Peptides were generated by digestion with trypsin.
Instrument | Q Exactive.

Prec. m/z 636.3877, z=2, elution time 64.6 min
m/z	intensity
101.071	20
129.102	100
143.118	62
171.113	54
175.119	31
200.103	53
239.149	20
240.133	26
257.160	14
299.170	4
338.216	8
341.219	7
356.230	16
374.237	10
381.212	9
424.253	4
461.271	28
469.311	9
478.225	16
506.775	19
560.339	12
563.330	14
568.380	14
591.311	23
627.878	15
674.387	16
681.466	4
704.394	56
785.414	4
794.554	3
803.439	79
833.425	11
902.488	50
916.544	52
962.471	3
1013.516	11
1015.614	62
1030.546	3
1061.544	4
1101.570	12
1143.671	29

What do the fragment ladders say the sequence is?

The precursor sits at m/z 636.3877 with charge 2+, so the neutral mass is 1270.761 Da.

y series, read from the C-terminus, starting from water plus a proton (19.018):
y1 175.119: +156.101 = R
y? 478.225: +303.106 = an unread stretch
y? 591.311: +113.086 = L/I
y? 704.394: +113.083 = L/I
y? 916.544: +212.150 = a mass that would fit L/I + V
y? 1015.614: +99.070 = V
y? 1143.671: +128.057 = Q
End of the y ladder to MH+: 128.10 = K

b series, read from the N-terminus, beginning at a proton (1.007):
b2 257.160: +256.153 = a mass that would fit K + Q
b3 356.230: +99.070 = V
b4 469.311: +113.081 = L/I
b5 568.380: +99.069 = V
b6 681.466: +113.086 = L/I
b7 794.554: +113.088 = L/I

Together the steps give KQVLVLL[303.106 Da]R, with each open stretch written as its mass. L stands for leucine or isoleucine, which have the same mass.

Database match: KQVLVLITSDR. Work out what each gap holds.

TSD accounts for the 303.106 gap (calc. 303.107).
Whole peptide: calculated 1270.761 Da, measured 1270.761.

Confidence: 99%
Marked peaks: 175.119 y1; 478.225 y4; 591.311 y5; 704.394 y6; 916.544 y8; 1015.614 y9; 1143.671 y10; 257.160 b2; 356.230 b3; 469.311 b4; 568.380 b5; 681.466 b6; 794.554 b7; 563.330 y10-H2O++; 239.149 b2-H2O; 240.133 b2-NH3; 338.216 b3-H2O; 627.878 parent-NH3++; 341.219 internal-QVL; 101.071 Imm-Q
Probably mixed in: GIAQVENVSNIK, 2+, precursor 636.35. Ions: 171.113 b2; 374.237 y3; 461.271 y4; 560.339 y5; 674.387 y6; 902.488 y8; 1030.546 y9